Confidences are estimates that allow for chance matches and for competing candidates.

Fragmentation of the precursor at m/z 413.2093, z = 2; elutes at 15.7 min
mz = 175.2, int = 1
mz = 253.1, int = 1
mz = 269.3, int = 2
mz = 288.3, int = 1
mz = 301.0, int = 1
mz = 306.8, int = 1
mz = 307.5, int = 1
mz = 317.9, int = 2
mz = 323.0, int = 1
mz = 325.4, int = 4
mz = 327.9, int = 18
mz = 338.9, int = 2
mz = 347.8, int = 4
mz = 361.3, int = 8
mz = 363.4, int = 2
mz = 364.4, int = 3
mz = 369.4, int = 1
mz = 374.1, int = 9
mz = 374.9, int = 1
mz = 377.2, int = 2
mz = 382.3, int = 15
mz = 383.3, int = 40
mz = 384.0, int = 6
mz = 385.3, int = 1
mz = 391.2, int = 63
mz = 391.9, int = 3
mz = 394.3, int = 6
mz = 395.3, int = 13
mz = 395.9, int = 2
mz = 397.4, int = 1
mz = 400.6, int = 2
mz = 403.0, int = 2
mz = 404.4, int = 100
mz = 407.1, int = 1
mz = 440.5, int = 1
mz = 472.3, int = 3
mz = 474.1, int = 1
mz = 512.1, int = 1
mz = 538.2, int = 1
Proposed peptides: {"MAMGLFR": 0.35}
Neutral mass: 824.404 Da
Assignments: y6++ = 347.8, b4 = 391.2, parent-H2O++ = 404.4

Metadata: The biological source of the sample is Homo sapiens. Recorded for this sample: strain: HEK293T; material: Flag-immunopurified G6PD from cells; genotype: G6PD site-specific acetyl-lysine K386; extract: in-gel trypsin digest of G6PD band. For digestion, trypsin was used. Peptides were fragmented with CID and the spectra were recorded on LTQ Orbitrap. MS2 resolution: low (0.5 m/z tolerance).